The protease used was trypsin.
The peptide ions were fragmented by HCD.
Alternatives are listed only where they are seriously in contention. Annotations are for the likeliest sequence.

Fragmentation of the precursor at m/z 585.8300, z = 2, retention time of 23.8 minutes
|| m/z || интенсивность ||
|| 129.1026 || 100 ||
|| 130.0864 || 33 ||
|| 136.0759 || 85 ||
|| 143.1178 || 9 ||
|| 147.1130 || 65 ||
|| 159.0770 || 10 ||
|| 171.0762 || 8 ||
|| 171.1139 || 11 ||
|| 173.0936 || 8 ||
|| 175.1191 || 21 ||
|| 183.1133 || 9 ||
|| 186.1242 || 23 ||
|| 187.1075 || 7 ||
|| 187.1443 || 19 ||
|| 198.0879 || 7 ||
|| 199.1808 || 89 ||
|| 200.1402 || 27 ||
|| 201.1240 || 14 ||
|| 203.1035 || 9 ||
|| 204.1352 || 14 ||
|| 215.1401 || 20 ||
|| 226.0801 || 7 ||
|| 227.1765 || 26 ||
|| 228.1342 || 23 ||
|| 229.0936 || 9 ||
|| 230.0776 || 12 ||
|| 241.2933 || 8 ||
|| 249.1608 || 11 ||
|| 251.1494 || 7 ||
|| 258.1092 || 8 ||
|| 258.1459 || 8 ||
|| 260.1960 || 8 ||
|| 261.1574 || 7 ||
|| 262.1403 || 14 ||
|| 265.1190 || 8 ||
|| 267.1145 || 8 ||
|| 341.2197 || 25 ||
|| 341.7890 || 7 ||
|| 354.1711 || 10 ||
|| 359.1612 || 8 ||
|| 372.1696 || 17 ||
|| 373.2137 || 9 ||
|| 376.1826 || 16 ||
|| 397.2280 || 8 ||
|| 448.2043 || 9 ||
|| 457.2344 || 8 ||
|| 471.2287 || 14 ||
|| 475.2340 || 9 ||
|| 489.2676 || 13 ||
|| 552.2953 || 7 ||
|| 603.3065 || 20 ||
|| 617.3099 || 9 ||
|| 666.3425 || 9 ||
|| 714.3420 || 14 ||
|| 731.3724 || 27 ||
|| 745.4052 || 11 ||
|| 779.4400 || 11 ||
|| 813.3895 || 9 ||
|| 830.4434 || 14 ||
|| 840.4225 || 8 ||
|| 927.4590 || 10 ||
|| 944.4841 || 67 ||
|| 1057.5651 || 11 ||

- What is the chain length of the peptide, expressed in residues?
  10 residues long.

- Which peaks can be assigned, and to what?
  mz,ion
147.1130,y1
262.1403,y2
376.1826,y3
489.2676,y4
603.3065,y5
731.3724,y6
830.4434,y7
944.4841,y8
1057.5651,y9
227.1765,b2
341.2197,b3
129.1026,y1-H2O
130.0864,y1-NH3
359.1612,y3-NH3
714.3420,y6-NH3
927.4590,y8-NH3
199.1808,a2
200.1402,LN-CO internal
228.1342,LN internal
230.0776,ND internal

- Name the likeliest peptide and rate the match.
  LLNVQNINDK
Assignment confidence: 99%